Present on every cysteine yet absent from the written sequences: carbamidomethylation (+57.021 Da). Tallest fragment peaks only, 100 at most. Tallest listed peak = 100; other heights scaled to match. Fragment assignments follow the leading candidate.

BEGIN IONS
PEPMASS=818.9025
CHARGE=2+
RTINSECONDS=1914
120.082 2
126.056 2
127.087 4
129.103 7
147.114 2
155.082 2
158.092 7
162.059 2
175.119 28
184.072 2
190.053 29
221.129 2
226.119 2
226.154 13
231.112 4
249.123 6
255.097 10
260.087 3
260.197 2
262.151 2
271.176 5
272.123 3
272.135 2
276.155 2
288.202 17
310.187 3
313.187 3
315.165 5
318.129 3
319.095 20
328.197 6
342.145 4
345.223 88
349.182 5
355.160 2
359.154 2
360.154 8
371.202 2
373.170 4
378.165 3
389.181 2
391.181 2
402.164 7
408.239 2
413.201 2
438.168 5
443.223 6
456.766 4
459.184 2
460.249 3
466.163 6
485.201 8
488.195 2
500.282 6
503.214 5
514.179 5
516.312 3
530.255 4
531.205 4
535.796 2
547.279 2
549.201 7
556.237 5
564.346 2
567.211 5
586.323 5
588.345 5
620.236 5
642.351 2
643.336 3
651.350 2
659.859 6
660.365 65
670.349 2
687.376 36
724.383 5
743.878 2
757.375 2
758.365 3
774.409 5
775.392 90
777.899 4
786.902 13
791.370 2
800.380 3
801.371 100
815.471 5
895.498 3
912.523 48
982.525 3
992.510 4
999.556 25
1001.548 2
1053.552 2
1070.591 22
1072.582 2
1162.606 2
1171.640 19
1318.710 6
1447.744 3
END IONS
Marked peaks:
120.08 → imm(F)
158.09 → y(1)-NH3
162.06 → a(1)
175.12 → y(1)
190.05 → b(1)
255.10 → b(2)-CH4SO
262.15 → y(2)
313.19 → int(SPK)
319.10 → b(2)
349.18 → y(3)
360.15 → int(EFT-H2O)
378.17 → int(EFT)
402.16 → b(3)-CH4SO
408.24 → y(7)++
438.17 → a(3)
456.77 → y(8)++
466.16 → b(3)
500.28 → y(9)++
503.21 → b(4)-CH4SO
535.80 → y(10)++
549.20 → b(4)-H2O
564.35 → int(PKPQL)
567.21 → b(4)
586.32 → y(11)++
620.24 → b(5)-H2O
651.35 → y(12)-NH3++
659.86 → y(12)++
670.35 → y(6)-NH3
687.38 → y(6)
724.38 → y(13)++
786.90 → parent-CH4SO++
815.47 → y(7)
895.50 → y(8)-NH3
912.52 → y(8)
982.53 → y(9)-NH3
999.56 → y(9)
1070.59 → y(10)
1171.64 → y(11)
1318.71 → y(12)
1447.74 → y(13)
Top hit: [Acetyl]-M[Oxidation]EFTASPKPQLSSR
P(correct): 99%
Alternatives: none close
Modifications: acetylation on the N-terminus and oxidation on M1; Molecular formula: C70H113N19O24S; Precursor error: -1.3 ppm; Bond coverage: 11 of 13; Order taken from the database: P9-L11

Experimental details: The sample originates from Homo sapiens. Experimental condition: clinical group: histologically normal; time: fetal; material: heart; extract: basic reversed-phase peptide fractionation; method: basic reversed-phase fractionation, LTQ Orbitrap Elite; fraction: 03. The protein sample was treated with trypsin for digestion. For these spectra the fragmentation method was HCD.